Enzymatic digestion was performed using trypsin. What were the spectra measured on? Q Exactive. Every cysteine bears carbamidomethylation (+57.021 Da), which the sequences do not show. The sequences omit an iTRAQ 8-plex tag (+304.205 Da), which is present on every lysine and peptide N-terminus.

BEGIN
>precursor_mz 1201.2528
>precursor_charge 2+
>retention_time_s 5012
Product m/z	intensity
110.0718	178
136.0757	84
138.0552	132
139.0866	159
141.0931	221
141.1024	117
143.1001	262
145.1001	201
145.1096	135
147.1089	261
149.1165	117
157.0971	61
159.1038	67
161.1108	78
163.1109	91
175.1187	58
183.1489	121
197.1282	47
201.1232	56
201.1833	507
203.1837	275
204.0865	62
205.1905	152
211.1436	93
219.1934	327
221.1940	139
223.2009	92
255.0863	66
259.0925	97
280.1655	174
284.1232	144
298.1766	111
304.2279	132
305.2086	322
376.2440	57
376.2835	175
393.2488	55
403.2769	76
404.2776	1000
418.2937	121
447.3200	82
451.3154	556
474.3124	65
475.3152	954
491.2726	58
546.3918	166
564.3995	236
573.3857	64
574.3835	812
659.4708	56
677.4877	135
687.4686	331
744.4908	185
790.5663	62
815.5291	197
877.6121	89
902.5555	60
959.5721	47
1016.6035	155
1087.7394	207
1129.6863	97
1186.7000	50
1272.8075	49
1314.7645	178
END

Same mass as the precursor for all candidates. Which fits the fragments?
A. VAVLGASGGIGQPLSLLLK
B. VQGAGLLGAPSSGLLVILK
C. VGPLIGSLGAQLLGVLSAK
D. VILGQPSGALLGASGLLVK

A, i.e. VAVLGASGGIGQPLSLLLK. Totals of matched b and y ions: 19 for A, 4 for B, 2 for C and 4 for D.

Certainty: secure
Fragment assignments: 183.1489 [internal-PL-28], 201.1232 [internal-LS], 211.1436 [internal-PL], 280.1655 [internal-PLS-18], 298.1766 [internal-PLS], 305.2086 [intact tag], 376.2835 [a1], 404.2776 [b1], 447.3200 [a2], 451.3154 [y1], 475.3152 [b2], 546.3918 [a3], 564.3995 [y2], 574.3835 [b3], 659.4708 [y3-18], 677.4877 [y3], 687.4686 [b4], 744.4908 [b5], 790.5663 [y4], 815.5291 [b6], 877.6121 [y5], 902.5555 [b7], 959.5721 [b8], 1016.6035 [b9], 1087.7394 [y7], 1129.6863 [b10], 1186.7000 [b11], 1272.8075 [y9], 1314.7645 [b12]